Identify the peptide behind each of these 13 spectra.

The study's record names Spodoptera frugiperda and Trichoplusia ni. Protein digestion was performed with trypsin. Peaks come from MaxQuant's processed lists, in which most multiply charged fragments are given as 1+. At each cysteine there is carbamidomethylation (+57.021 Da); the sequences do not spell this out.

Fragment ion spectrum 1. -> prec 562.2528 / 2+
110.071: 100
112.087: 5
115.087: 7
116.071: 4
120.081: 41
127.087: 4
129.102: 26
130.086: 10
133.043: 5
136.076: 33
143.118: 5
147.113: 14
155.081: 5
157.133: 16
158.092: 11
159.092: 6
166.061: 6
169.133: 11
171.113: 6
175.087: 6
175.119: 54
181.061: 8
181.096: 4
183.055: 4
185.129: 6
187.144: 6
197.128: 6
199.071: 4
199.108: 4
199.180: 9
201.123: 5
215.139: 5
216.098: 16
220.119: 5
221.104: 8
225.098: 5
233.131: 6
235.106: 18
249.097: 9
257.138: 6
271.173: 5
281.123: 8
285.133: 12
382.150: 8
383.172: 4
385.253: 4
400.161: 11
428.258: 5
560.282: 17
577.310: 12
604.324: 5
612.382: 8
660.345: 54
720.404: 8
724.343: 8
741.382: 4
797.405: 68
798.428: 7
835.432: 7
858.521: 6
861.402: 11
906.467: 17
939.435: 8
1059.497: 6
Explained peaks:
* 175.119 = y(1)+
* 577.310 = y(4)+
* 724.343 = y(5)+
* 861.402 = y(6)+
* 400.161 = b(3)+
* 158.092 = y(1)-NH3+
* 271.173 = y(2)-NH3+
* 560.282 = y(4)-NH3+
* 660.345 = y(5)-CH4SO+
* 797.405 = y(6)-CH4SO+
* 382.150 = b(3)-H2O+
* 235.106 = a(2)+
* 110.071 = immonium H
* 112.087 = immonium R-NH3
* 120.081 = immonium F
* 159.092 = immonium W
Possible sequences:
1) DFHM(ox)W(diox)ALR, 85%
Chemical formula: C50H70N14O14S
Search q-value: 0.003

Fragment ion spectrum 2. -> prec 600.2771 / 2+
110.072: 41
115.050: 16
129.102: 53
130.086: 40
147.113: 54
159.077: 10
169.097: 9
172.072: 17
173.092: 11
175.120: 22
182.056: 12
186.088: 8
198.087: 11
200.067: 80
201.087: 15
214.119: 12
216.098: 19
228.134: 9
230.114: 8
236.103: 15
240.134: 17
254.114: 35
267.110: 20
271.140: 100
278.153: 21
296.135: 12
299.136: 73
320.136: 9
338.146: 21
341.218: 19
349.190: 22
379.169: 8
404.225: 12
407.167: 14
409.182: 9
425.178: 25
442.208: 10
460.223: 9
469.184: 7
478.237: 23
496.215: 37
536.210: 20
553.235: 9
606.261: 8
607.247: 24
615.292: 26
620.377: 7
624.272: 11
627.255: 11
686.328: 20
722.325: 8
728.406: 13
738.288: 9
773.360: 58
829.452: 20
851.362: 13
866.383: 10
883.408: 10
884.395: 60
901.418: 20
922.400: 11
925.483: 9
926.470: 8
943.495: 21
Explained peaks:
* 147.113 = y(1)+
* 278.153 = y(2)+
* 349.190 = y(3)+
* 478.237 = y(4)+
* 615.292 = y(5)+
* 686.328 = y(6)+
* 773.360 = y(7)+
* 901.418 = y(8)+
* 200.067 = b(2)+
* 299.136 = b(3)+
* 722.325 = b(7)+
* 851.362 = b(8)+
* 922.400 = b(9)+
* 129.102 = y(1)-H2O+
* 130.086 = y(1)-NH3+
* 460.223 = y(4)-H2O+
* 883.408 = y(8)-H2O+
* 884.395 = y(8)-NH3+
* 442.208 = y(8)-H2O++
* 182.056 = b(2)-H2O+
* 409.182 = b(4)-H2O+
* 496.215 = b(5)-H2O+
* 172.072 = a(2)+
* 271.140 = a(3)+
* 159.077 = SA internal
* 173.092 = EA-CO internal
* 198.087 = QS-H2O internal
* 201.087 = EA internal
* 214.119 = NV internal
* 216.098 = QS internal
* 228.134 = VQ internal
* 267.110 = HE internal
* 296.135 = SAH internal
* 320.136 = AHE-H2O internal
* 338.146 = AHE internal
* 425.178 = SAHE internal
* 469.184 = HEAM internal
* 110.072 = immonium H
Possible sequences:
1) (fo)-GNVQSAHEAMK, 85%
Chemical formula: C48H78N16O18S
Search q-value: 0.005

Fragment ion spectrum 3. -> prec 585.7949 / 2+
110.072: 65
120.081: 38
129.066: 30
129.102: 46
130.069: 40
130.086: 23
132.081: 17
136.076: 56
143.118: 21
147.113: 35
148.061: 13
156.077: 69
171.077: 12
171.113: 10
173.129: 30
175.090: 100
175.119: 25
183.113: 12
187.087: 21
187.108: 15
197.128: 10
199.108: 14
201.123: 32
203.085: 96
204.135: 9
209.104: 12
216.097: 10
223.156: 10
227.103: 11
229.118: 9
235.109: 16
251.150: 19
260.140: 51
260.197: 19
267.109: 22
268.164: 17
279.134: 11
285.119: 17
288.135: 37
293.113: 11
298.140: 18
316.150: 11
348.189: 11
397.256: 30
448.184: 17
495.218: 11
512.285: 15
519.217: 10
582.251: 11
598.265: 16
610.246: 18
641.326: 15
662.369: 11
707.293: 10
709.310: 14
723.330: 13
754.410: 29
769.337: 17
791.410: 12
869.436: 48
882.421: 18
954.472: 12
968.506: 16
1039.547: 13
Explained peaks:
* 147.113 = y(1)+
* 260.197 = y(2)+
* 397.256 = y(3)+
* 512.285 = y(4)+
* 641.326 = y(5)+
* 754.410 = y(6)+
* 869.436 = y(7)+
* 968.506 = y(8)+
* 1039.547 = y(9)+
* 203.085 = b(2)+
* 129.102 = y(1)-H2O+
* 130.086 = y(1)-NH3+
* 175.090 = a(2)+
* 495.218 = LEDH internal
* 110.072 = immonium H
Possible sequences:
1) MAVDLEDHLK, 99%
Chemical formula: C50H83N13O17S
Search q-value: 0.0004

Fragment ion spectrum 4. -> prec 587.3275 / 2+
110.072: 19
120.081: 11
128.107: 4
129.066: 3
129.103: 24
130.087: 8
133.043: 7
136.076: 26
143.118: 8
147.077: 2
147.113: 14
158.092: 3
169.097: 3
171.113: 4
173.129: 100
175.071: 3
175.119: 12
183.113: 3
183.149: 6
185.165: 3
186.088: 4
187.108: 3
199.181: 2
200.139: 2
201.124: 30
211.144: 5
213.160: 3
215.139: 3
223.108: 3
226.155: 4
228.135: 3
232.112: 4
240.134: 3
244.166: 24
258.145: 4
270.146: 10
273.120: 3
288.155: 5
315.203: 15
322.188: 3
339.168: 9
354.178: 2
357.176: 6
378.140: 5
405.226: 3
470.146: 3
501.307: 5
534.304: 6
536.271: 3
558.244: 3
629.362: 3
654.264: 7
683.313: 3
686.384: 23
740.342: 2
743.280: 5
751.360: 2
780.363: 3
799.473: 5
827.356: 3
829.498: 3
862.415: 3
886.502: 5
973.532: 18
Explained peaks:
* 147.113 = y(1)+
* 244.166 = y(2)+
* 315.203 = y(3)+
* 501.307 = y(5)+
* 629.362 = y(6)+
* 686.384 = y(7)+
* 799.473 = y(8)+
* 886.502 = y(9)+
* 973.532 = y(10)+
* 201.124 = b(2)+
* 288.155 = b(3)+
* 129.103 = y(1)-H2O+
* 130.087 = y(1)-NH3+
* 226.155 = y(2)-H2O+
* 183.113 = b(2)-H2O+
* 270.146 = b(3)-H2O+
* 357.176 = b(4)-H2O+
* 173.129 = a(2)+
* 143.118 = IG-CO internal
* 147.077 = SS-CO internal
* 158.092 = GQ-CO internal
* 169.097 = AP internal
* 171.113 = IG internal
* 175.071 = SS internal
* 186.088 = GQ internal
* 187.108 = SV internal
* 240.134 = SIG-H2O internal
* 258.145 = SIG internal
* 273.120 = GQS internal
Possible sequences:
1) SISSIGQSVAPK, 99%
Chemical formula: C50H88N14O18
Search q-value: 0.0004

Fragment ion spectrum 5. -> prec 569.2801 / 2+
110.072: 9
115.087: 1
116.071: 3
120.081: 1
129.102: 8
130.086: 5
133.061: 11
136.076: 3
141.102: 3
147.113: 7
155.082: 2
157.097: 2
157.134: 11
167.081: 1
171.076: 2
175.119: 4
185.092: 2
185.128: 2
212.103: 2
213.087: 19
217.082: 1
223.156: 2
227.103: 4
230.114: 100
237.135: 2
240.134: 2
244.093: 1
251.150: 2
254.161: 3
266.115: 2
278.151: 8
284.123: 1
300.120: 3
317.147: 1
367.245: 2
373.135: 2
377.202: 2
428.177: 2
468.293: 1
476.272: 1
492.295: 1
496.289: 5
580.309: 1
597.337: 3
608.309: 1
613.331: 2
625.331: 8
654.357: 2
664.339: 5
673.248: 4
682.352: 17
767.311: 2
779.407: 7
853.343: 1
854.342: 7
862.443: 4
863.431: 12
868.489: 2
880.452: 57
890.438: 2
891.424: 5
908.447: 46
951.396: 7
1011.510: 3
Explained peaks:
* 133.061 = y(1)+
* 230.114 = y(2)+
* 254.161 = b(2)+
* 367.245 = b(3)+
* 496.289 = b(4)+
* 625.331 = b(5)+
* 682.352 = b(6)+
* 779.407 = b(7)+
* 908.447 = b(8)+
* 212.103 = y(2)-H2O+
* 213.087 = y(2)-NH3+
* 237.135 = b(2)-NH3+
* 608.309 = b(5)-NH3+
* 664.339 = b(6)-H2O+
* 890.438 = b(8)-H2O+
* 891.424 = b(8)-NH3+
* 468.293 = a(4)+
* 597.337 = a(5)+
* 654.357 = a(6)+
* 880.452 = a(8)+
* 155.082 = GP internal
* 227.103 = PE internal
* 266.115 = EGP-H2O internal
* 284.123 = EGP internal
Possible sequences:
1) RPLEEGPEPN, 99%
Chemical formula: C48H76N14O18
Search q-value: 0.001

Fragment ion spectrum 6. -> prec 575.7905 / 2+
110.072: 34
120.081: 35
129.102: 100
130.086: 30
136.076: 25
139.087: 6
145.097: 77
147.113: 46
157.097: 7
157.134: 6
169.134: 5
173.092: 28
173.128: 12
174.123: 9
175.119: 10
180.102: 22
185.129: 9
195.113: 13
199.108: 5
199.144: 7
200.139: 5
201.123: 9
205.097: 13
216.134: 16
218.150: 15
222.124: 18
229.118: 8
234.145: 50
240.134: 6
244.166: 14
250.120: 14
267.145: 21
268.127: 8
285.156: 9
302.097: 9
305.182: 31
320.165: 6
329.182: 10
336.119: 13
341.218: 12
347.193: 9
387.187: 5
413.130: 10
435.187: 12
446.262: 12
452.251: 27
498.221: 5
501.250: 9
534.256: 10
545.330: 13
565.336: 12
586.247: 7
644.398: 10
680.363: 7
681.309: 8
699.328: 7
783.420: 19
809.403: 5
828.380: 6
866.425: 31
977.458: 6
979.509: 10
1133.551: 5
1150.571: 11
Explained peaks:
* 147.113 = y(1)+
* 234.145 = y(2)+
* 305.182 = y(3)+
* 452.251 = y(4)+
* 565.336 = y(5)+
* 680.363 = y(6)+
* 809.403 = y(7)+
* 866.425 = y(8)+
* 157.097 = b(1)+
* 285.156 = b(2)+
* 586.247 = b(5)+
* 699.328 = b(6)+
* 130.086 = y(1)-NH3+
* 216.134 = y(2)-H2O+
* 977.458 = y(9)-NH3+
* 267.145 = b(2)-H2O+
* 268.127 = b(2)-NH3+
* 129.102 = a(1)+
* 1150.571 = precursor+
* 201.123 = DI-CO internal
* 229.118 = DI internal
* 302.097 = GED internal
* 120.081 = immonium F
Possible sequences:
1) (fo)-KQGEDIFASK, 90%
Chemical formula: C50H79N13O18
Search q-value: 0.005

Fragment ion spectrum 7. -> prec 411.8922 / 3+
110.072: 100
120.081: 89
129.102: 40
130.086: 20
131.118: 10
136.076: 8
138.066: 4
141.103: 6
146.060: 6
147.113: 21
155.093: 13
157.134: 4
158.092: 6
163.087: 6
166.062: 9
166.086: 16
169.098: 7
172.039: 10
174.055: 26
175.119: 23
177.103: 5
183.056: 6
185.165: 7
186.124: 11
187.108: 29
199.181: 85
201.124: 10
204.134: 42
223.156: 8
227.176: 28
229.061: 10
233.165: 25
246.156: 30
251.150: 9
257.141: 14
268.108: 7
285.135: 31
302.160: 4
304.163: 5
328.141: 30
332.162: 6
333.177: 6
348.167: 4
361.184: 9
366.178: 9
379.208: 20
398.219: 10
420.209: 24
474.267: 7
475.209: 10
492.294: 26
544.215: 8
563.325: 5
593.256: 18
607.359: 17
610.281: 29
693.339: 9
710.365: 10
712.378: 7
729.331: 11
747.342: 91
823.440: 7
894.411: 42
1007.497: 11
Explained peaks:
* 147.113 = y(1)+
* 204.134 = y(2)+
* 333.177 = y(3)+
* 420.209 = y(4)+
* 610.281 = y(5)+
* 747.342 = y(6)+
* 894.411 = y(7)+
* 1007.497 = y(8)+
* 227.176 = b(2)+
* 129.102 = y(1)-H2O+
* 130.086 = y(1)-NH3+
* 186.124 = y(2)-H2O+
* 187.108 = y(2)-NH3+
* 593.256 = y(5)-NH3+
* 729.331 = y(6)-H2O+
* 199.181 = a(2)+
* 257.141 = FH-CO internal
* 285.135 = FH internal
* 328.141 = HW(kyn) internal
* 398.219 = LFH internal
* 475.209 = FHW(kyn) internal
* 544.215 = HW(kyn)SE internal
* 110.072 = immonium H
* 120.081 = immonium F
Possible sequences:
1) ILLFHW(kyn)SEGK, 90%
Chemical formula: C59H88N14O15
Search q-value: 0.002

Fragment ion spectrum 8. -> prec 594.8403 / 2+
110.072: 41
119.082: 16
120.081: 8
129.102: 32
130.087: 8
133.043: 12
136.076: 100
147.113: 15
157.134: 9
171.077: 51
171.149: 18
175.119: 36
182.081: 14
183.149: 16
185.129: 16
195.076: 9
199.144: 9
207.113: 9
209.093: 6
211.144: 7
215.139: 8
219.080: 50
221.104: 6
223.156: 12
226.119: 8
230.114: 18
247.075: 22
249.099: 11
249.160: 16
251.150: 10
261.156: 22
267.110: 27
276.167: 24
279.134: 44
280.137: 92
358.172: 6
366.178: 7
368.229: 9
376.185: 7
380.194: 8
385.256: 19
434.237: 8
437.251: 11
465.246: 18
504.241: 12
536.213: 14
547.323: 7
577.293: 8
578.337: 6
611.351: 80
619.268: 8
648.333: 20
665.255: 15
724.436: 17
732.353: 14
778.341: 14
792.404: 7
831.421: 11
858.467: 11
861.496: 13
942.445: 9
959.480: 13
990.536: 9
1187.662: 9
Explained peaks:
* 175.119 = y(1)+
* 385.256 = y(3)+
* 611.351 = y(5)+
* 724.436 = y(6)+
* 861.496 = y(7)+
* 990.536 = y(8)+
* 199.144 = b(2)+
* 465.246 = b(4)+
* 368.229 = y(3)-NH3+
* 171.149 = a(2)+
* 437.251 = a(4)+
* 366.178 = VEH internal
* 380.194 = EHI internal
* 110.072 = immonium H
Possible sequences:
1) VVEHIPEPLR, 99%
Chemical formula: C54H89N15O15
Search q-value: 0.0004

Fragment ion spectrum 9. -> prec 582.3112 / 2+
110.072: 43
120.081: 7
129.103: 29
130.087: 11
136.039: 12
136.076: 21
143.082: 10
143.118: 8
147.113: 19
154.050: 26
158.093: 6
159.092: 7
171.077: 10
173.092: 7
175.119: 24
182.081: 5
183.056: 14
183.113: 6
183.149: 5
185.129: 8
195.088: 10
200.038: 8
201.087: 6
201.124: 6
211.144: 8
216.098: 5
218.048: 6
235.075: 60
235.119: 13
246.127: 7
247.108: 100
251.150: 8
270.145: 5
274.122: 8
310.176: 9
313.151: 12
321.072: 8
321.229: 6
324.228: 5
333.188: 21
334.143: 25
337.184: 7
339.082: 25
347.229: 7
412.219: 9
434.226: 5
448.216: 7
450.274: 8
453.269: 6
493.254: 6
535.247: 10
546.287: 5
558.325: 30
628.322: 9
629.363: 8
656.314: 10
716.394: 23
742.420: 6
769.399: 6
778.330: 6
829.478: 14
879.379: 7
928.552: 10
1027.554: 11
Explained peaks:
* 147.113 = y(1)+
* 558.325 = y(5)+
* 629.363 = y(6)+
* 716.394 = y(7)+
* 829.478 = y(8)+
* 928.552 = y(9)+
* 235.075 = b(2)+
* 334.143 = b(3)+
* 129.103 = y(1)-H2O+
* 130.087 = y(1)-NH3+
* 171.077 = b(2)-CH4SO+
* 270.145 = b(3)-CH4SO+
* 313.151 = PSQ internal
* 412.219 = PSQV internal
Possible sequences:
1) SM(ox)VLSAPSQVK via the M+1 peak, 99%
Chemical formula: C49H87N13O17S
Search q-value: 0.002

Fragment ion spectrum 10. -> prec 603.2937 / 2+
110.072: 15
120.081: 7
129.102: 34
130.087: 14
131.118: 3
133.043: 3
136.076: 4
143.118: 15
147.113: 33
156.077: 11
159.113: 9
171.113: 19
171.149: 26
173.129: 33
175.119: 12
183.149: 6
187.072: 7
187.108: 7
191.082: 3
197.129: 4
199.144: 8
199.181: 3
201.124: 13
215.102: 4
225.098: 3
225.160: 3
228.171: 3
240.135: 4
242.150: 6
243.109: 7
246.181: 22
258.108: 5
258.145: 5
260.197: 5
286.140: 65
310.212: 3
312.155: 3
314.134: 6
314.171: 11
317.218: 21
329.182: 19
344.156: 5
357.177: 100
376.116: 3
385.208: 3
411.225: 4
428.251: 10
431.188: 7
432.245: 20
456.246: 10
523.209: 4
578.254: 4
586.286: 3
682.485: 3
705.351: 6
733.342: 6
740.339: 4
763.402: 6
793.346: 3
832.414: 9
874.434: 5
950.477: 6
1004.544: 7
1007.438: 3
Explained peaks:
* 156.077 = y(1)+
* 243.109 = y(2)+
* 344.156 = y(3)+
* 431.188 = y(4)+
* 578.254 = y(5)+
* 793.346 = y(7)+
* 1007.438 = y(9)+
* 199.144 = b(2)+
* 314.171 = b(3)+
* 225.098 = y(2)-H2O+
* 171.149 = a(2)+
* 110.072 = immonium H
* 120.081 = immonium F
Possible sequences:
1) VVDVNTFSTSH, 98%
Chemical formula: C52H80N14O19
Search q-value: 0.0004

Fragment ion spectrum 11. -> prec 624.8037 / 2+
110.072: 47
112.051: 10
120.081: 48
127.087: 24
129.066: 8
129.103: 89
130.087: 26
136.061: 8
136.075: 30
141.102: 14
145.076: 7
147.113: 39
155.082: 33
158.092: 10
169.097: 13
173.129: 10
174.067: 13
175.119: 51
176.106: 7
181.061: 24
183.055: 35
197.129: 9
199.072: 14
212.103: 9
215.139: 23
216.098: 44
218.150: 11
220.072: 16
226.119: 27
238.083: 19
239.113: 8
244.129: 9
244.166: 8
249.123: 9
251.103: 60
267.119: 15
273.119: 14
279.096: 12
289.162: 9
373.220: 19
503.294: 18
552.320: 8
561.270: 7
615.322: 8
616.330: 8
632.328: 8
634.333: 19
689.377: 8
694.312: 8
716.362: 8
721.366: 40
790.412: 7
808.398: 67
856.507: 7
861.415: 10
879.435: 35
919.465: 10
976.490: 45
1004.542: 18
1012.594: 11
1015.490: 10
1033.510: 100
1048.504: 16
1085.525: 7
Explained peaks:
* 175.119 = y(1)+
* 289.162 = y(2)+
* 503.294 = y(4)+
* 634.333 = y(5)+
* 721.366 = y(6)+
* 808.398 = y(7)+
* 879.435 = y(8)+
* 976.490 = y(9)+
* 1033.510 = y(10)+
* 216.098 = b(2)+
* 273.119 = b(3)+
* 158.092 = y(1)-NH3+
* 1015.490 = y(10)-H2O+
* 199.072 = b(2)-NH3+
* 226.119 = GPA internal
Possible sequences:
1) SQGPASSMTLNR, 99%
Chemical formula: C49H85N17O19S
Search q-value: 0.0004

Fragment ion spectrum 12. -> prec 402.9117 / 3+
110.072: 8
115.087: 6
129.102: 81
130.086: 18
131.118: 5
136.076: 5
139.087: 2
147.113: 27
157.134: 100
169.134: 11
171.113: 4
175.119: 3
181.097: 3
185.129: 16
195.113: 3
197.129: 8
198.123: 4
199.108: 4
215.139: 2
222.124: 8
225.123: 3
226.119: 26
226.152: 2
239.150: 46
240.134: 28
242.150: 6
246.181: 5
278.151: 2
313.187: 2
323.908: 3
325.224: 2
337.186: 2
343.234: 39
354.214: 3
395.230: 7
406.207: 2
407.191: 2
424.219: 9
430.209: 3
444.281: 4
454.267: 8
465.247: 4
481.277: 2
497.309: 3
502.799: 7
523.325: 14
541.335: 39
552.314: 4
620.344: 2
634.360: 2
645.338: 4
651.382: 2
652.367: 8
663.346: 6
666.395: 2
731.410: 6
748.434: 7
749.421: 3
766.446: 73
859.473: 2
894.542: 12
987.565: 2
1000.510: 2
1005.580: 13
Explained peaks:
* 147.113 = y(1)+
* 246.181 = y(2)+
* 343.234 = y(3)+
* 444.281 = y(4)+
* 541.335 = y(5)+
* 766.446 = y(7)+
* 894.542 = y(8)+
* 185.129 = b(2)+
* 313.187 = b(3)+
* 666.395 = b(6)+
* 481.277 = b(9)++
* 129.102 = y(1)-H2O+
* 130.086 = y(1)-NH3+
* 325.224 = y(3)-H2O+
* 523.325 = y(5)-H2O+
* 651.382 = y(6)-H2O+
* 652.367 = y(6)-NH3+
* 748.434 = y(7)-H2O+
* 749.421 = y(7)-NH3+
* 1005.580 = y(9)-NH3+
* 502.799 = y(9)-H2O++
* 157.134 = a(2)+
* 169.134 = PV-CO internal
* 171.113 = PT-CO internal
* 181.097 = PT-H2O internal
* 197.129 = PV internal
* 198.123 = PQ-CO internal
* 199.108 = PT internal
* 226.119 = PQ internal
* 242.150 = LQ internal
* 354.214 = QKP internal
* 395.230 = PTPV internal
* 424.219 = PQPT internal
* 620.344 = PQPTPV internal
Possible sequences:
1) ALQKPQPTPVK, 99%
Chemical formula: C55H95N15O15
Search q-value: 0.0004

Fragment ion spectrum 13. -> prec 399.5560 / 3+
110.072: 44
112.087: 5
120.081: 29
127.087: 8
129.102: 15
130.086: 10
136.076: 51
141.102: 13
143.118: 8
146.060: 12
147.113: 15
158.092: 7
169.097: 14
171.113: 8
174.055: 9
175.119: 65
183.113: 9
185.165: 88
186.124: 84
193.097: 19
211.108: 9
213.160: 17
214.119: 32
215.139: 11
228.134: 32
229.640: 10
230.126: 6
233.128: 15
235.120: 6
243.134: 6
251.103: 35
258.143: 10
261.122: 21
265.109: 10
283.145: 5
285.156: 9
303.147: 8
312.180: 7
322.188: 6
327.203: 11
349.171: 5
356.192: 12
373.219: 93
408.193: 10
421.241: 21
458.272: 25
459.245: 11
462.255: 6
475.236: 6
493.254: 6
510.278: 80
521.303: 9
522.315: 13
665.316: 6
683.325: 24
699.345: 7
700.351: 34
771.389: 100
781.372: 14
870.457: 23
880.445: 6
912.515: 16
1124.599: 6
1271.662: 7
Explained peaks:
* 175.119 = y(1)+
* 373.219 = y(3)+
* 510.278 = y(4)+
* 700.351 = y(5)+
* 771.389 = y(6)+
* 870.457 = y(7)+
* 213.160 = b(2)+
* 327.203 = b(3)+
* 158.092 = y(1)-NH3+
* 356.192 = y(3)-NH3+
* 493.254 = y(4)-NH3+
* 683.325 = y(5)-NH3+
* 185.165 = a(2)+
* 143.118 = VA-CO internal
* 171.113 = VA internal
* 186.124 = NV-CO internal
* 214.119 = NV internal
* 228.134 = LN internal
* 235.120 = HP internal
* 285.156 = NVA internal
* 110.072 = immonium H
* 112.087 = immonium R-NH3
Possible sequences:
1) VLNVAW(kyn)HPTR, 90%
Chemical formula: C54H85N17O14
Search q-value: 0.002